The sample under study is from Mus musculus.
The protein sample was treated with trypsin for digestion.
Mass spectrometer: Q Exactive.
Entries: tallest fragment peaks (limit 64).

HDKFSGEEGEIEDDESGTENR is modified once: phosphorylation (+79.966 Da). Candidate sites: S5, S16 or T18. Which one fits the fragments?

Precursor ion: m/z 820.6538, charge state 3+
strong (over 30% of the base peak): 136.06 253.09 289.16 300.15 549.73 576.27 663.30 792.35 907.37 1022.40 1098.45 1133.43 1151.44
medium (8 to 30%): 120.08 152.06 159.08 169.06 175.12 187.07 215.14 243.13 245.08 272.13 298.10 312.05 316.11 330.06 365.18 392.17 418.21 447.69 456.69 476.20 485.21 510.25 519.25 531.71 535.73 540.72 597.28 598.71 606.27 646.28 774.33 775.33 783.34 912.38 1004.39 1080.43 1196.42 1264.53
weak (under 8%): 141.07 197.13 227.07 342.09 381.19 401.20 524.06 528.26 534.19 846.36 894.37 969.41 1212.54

Ion(s) y6 at 663.30, y9 at 1022.40 and y10 at 1151.44: match for S5, no match for S16. Ion evidence (y6 at 663.30, y9 at 1022.40 and y10 at 1151.44) fits S5, not T18. site: S5 | peptide: HDKFS(+79.97)GEEGEIEDDESGTENR.

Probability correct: 99%
Explained peaks: F immonium = 120.08, int(GT-H2O) = 141.07, int(GT) = 159.08, int(GE-H2O) = 169.06, y1 = 175.12, int(GE) = 187.07, int(EI-CO) = 215.14, int(ED-H2O) = 227.07, int(EI) = 243.13, int(ED) = 245.08, b2 = 253.09, y2-NH3 = 272.13, y2 = 289.16, int(GEE-H2O) = 298.10, int(GEI) = 300.15, int(GEE) = 316.11, b3 = 381.19, b7-H3PO4 2+ = 392.17, y3 = 418.21, b8-H3PO4 2+ = 456.69, b9-H3PO4 2+ = 485.21, b4-H2O = 510.25, y4 = 519.25, b4 = 528.26, b9 2+ = 534.19, b10-H3PO4 2+ = 549.73, y5 = 576.27, b5-H3PO4 = 597.28, b10 2+ = 598.71, b11-H3PO4 2+ = 606.27, y6-NH3 = 646.28, y6 = 663.30, y7-H2O = 774.33, y7-NH3 = 775.33, b7-H3PO4 = 783.34, y7 = 792.35, y8 = 907.37, b8-H3PO4 = 912.38, b9-H3PO4 = 969.41, y9-H2O = 1004.39, y9 = 1022.40, b10-H3PO4 = 1098.45, y10-H2O = 1133.43, y10 = 1151.44, b10 = 1196.42, y11 = 1264.53